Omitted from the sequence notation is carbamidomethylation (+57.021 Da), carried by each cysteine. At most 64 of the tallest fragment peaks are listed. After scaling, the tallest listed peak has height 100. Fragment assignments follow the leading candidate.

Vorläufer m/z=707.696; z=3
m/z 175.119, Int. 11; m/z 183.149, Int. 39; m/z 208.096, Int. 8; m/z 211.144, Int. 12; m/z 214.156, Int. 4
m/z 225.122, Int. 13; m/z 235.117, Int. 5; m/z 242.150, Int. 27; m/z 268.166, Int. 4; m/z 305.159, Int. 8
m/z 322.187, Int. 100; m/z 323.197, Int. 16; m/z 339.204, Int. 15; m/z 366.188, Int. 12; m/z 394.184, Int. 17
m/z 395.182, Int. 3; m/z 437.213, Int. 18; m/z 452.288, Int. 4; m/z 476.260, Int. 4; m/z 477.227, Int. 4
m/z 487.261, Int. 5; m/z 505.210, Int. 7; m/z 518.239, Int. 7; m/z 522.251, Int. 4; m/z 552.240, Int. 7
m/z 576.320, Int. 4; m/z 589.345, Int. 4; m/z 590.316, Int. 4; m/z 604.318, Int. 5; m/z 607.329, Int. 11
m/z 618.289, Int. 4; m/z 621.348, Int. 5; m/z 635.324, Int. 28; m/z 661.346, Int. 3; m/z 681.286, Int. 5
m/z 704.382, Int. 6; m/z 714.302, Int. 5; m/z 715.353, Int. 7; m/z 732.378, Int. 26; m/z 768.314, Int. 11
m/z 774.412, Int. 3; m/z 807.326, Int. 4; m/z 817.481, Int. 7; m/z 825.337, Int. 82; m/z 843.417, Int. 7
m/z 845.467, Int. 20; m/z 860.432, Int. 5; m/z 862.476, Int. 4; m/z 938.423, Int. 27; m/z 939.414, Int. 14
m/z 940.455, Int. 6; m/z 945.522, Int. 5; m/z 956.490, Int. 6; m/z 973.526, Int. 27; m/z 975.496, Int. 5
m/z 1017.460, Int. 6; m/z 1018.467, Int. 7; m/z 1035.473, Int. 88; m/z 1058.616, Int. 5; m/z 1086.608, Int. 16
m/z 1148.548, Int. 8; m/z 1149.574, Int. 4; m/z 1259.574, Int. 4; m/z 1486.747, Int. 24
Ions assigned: y1 (175.119); y2 (322.187); y3 (437.213); y4 (552.240); y5 (681.286); y6 (768.314); y7 (825.337); y8 (938.423); y9 (1035.473); y9^2+ (518.239); y10 (1148.548); y13 (1486.747); y17^2+ (940.455); b2 (242.150); b6 (635.324); b7 (732.378); b8 (845.467); b9 (973.526); b9^2+ (487.261); b10 (1086.608); y2-NH3 (305.159); y7-H2O (807.326); y9-H2O (1017.460); y11-NH3 (1259.574); b2-NH3 (225.122); b6-NH3 (618.289); b7-NH3 (715.353); b9-NH3 (956.490); a2 (214.156); a6 (607.329); a7 (704.382); a9 (945.522); a10 (1058.616); internal-PI-CO (183.149); internal-PI (211.144); internal-HP (235.117); internal-PIG (268.166); internal-PIQ (339.204); internal-ANAH (394.184); internal-PIQL (452.288); internal-HPIQ (476.260); y9-H2O iso1 (1018.467)
Best hit: LQANAHPIQLPIGSEDDFR (confidence 99%)
Modifications: none; Elemental formula: C93H145N27O30; Calculated mass: 2120.0651 Da; Share of listed intensity explained: 85%; From protein: Elongation factor G (fusA, Q04MH7); Protein positions: 155-173; Organism: Streptococcus pneumoniae; Precursor neutral mass: 2120.066 Da

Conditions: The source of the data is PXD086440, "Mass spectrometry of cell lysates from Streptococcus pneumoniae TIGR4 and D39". The study's record names Streptococcus pneumoniae TIGR4 and Streptococcus pneumoniae D39. The proteins underwent trypsin digestion. Source instrument: Q Exactive HF.